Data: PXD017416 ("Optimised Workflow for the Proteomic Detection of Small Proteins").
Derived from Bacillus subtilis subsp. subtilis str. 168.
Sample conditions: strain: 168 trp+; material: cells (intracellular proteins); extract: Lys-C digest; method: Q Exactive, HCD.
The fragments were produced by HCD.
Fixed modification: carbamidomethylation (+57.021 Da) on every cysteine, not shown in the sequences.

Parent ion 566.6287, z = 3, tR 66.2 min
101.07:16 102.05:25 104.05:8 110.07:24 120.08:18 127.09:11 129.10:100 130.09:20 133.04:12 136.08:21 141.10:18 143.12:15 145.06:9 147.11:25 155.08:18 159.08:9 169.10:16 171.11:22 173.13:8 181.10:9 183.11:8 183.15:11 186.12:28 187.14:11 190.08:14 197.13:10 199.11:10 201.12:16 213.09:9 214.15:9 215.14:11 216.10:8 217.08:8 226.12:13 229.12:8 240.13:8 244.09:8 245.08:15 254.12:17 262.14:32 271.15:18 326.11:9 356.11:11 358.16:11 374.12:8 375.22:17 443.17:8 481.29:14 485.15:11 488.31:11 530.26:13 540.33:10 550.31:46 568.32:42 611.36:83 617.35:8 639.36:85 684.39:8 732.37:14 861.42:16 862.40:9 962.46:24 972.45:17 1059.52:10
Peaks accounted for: imm. E = 102.05, y1-H2O = 129.10, y1-NH3 = 130.09, y1 = 147.11, b2-NH3 = 254.12, y2 = 262.14, b2 = 271.15, int EDE-H2O = 356.11, int DEL = 358.16, int EDE = 374.12, y3 = 375.22, int PTED = 443.17, b4 = 481.29, y4 = 488.31, y9²⁺ = 530.26, a5 = 540.33, b5-H2O = 550.31, b5 = 568.32, a6 = 611.36, y5 = 617.35, b6 = 639.36, y6 = 732.37, y7 = 861.42, y8 = 962.46, y9 = 1059.52
Matches: {"NRPLSAPTEDELIDK": "99%"}
Modifications: none; Calculated mass: 1696.8632 Da; Explained intensity: 58%; Protein match: UPF0741 protein YwzC (ywzC, O32280); Residues: 53-67; Taxon: Bacillus subtilis; Precursor neutral mass: 1696.864 Da; Termini: one end was not made by the enzyme; Residues whose order the peaks leave open: N1-R2, P3-L4